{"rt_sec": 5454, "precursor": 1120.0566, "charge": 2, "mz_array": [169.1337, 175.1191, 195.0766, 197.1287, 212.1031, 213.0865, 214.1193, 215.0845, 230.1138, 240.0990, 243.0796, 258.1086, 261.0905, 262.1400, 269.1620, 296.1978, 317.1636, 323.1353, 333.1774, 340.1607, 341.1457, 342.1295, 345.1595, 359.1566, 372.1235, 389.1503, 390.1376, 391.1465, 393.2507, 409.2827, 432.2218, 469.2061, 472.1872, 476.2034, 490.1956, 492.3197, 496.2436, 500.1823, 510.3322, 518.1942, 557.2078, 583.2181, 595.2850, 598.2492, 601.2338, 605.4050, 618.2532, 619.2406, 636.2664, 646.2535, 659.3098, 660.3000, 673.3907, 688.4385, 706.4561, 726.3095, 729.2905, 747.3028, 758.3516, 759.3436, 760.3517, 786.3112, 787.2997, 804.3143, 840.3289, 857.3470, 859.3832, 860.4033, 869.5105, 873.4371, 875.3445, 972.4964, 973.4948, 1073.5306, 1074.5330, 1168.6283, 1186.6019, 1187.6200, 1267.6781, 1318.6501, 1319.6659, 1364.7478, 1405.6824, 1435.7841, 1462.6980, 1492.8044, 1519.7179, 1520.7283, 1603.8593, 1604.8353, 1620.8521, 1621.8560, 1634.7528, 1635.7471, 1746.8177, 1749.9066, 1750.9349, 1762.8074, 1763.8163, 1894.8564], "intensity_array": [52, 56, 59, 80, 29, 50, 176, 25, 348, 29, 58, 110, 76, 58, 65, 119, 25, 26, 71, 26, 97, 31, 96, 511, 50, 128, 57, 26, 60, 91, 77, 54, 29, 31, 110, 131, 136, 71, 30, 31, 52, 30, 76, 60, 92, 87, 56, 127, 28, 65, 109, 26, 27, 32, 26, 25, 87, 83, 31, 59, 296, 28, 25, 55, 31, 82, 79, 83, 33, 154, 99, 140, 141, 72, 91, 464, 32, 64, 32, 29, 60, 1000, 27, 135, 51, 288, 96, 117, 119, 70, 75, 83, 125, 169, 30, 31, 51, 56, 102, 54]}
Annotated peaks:
  262.1400 y2
  333.1774 y3
  496.2436 y4
  659.3098 y5
  760.3517 y6
  873.4371 y7
  972.4964 y8
  1168.6283 y10
  1364.7478 y12
  1435.7841 y13
  1492.8044 y14
  1620.8521 y15
  1749.9066 y16
  230.1138 b2
  359.1566 b3
  490.1956 b4
  619.2406 b5
  747.3028 b6
  804.3143 b7
  212.1031 b2-18
  213.0865 b2-17
  341.1457 b3-18
  342.1295 b3-17
  472.1872 b4-18
  601.2338 b5-18
  729.2905 b6-18
  786.3112 b7-18
  787.2997 b7-17
  857.3470 b8-18
  169.1337 int(PV-28)
  197.1287 int(PV)
  240.0990 int(QE-18)
  243.0796 int(EM-18)
  258.1086 int(QE)
  261.0905 int(EM)
  296.1978 int(VPV)
  389.1503 int(QEM)
  393.2507 int(PVPV)
  409.2827 int(PVVI)
  492.3197 int(PVPVV)
  510.3322 int(PVVIT)
  518.1942 int(QEME)
  605.4050 int(PVPVVI)
  673.3907 int(PVVITY)
  973.4948 y8 iso1
  1621.8560 y15 iso1
Call: TQEMEQGAPVPVVITYYADK
Confidence: confident, 99%
Formula: C100H155N23O33S
Theoretical neutral mass: 2238.0878 Da
Source protein: Large ribosomal subunit protein uL11 (rplK, A1B011)
Organism: Paracoccus denitrificans
Observed mass: 2238.099 Da

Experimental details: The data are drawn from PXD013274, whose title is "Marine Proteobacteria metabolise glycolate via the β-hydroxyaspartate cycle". The sample material stems from Paracoccus denitrificans PD1222. The sample: strain: PD1222; material: cells; time: mid-exponential phase; extract: SDS lysate, tryptic peptides (SP3). The sample was digested using trypsin. MS instrument: Q Exactive.